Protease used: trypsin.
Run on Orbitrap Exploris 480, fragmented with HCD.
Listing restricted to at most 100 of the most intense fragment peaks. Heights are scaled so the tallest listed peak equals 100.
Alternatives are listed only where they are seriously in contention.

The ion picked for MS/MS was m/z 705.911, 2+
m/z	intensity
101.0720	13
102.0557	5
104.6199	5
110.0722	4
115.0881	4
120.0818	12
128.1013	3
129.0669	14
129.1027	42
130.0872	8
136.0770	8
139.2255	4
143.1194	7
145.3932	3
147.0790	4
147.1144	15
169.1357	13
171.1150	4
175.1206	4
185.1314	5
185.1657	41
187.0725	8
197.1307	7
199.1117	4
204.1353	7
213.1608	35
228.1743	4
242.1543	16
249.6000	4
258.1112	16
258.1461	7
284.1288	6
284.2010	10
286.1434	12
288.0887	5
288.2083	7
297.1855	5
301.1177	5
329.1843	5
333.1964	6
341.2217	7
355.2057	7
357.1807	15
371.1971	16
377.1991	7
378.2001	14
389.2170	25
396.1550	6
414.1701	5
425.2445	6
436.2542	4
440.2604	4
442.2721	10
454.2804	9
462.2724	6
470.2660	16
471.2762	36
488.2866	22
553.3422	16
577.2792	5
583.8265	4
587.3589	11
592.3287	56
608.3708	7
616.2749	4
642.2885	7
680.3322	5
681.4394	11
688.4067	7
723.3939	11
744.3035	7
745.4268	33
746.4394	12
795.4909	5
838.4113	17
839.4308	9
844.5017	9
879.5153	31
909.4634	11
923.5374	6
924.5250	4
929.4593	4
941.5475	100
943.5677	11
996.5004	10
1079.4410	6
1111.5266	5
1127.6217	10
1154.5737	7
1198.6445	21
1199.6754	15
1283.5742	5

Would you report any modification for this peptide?
No, there is none to report.

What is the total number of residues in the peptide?
Residue count: 15.

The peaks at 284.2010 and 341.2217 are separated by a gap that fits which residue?
The step is 57.0207; glycine (G) has residue mass 57.0215 and matches it.

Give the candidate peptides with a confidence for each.
* VLAGEPVGTVVKGGQ, probability 0.90

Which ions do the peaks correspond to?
{"101.0720": "imm. Q", "102.0557": "imm. E", "129.0669": "y1-H2O", "147.0790": "y1", "185.1657": "a2", "187.0725": "y2-NH3", "213.1608": "b2", "242.1543": "internal LAG", "258.1112": "internal AGE", "258.1461": "internal VGT", "284.1288": "internal GEP", "284.2010": "b3", "341.2217": "b4", "371.1971": "internal LAGE", "389.2170": "y4", "442.2721": "a5", "462.2724": "y10-H2O++", "470.2660": "b5", "471.2762": "y10++", "488.2866": "y5", "553.3422": "internal PVGTVV", "587.3589": "y6", "688.4067": "y7", "723.3939": "b8", "745.4268": "y8", "844.5017": "y9", "923.5374": "b10", "924.5250": "y10-NH3", "941.5475": "y10", "1127.6217": "y12", "1198.6445": "y13"}

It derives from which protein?
Uridylate kinase (pyrH, A0A4P6HH07, Solidesulfovibrio carbinolicus), residues 226 to 240.

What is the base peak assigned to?
The ion y10 accounts for m/z 941.5475: the last 10 residues (PVGTVVKGGQ), charge 1+.

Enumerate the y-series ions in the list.
y1, y4, y5, y6, y7, y8, y9, y10, y12 and y13.

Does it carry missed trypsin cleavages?
Missed after K12; count 1.